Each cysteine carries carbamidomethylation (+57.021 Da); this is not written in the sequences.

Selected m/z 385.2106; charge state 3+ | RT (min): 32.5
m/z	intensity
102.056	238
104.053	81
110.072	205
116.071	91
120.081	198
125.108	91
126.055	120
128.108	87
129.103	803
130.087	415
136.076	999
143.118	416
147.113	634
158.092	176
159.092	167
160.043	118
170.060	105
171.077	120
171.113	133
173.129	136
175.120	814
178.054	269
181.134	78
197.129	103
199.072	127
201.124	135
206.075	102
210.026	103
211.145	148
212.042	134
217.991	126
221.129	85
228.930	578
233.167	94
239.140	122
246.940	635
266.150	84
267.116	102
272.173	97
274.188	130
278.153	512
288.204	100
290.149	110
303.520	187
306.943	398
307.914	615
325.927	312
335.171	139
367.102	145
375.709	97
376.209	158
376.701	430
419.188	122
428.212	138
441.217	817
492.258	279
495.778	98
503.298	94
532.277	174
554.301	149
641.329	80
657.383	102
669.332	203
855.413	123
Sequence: AVKWHIEDR (99%)
PTMs: none | Calculated monoisotopic mass: 1152.6040 Da | Precursor mass error: +5.2 ppm | Intensity explained: 23% | Cleavages seen: 7 of 8 | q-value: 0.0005 | Protein: Formyltetrahydrofolate deformylase (purU, A0ABT6TK66) | Location: 280-288 | Neutral mass: 1152.610 Da | Order not shown by the fragments: A1-V2
Assignments: 102.056: imm. E; 110.072: imm. H; 143.118: a2; 158.092: y1-NH3; 159.092: imm. W; 171.113: b2; 175.120: y1; 290.149: y2; 335.171: y5²⁺; 419.188: y3; 428.212: y6²⁺; 492.258: y7²⁺; 532.277: y4; 669.332: y5; 855.413: y6

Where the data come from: Sample source (organism): Cohnella sp. The sample: strain: 56 VKM B-36720; genome: JAZDQE000000000; material: culture supernatant (secretome); extract: in-gel tryptic digest. Peptides were produced with trypsin as the protease. Precursors were fragmented using HCD; instrument: Q Exactive HF.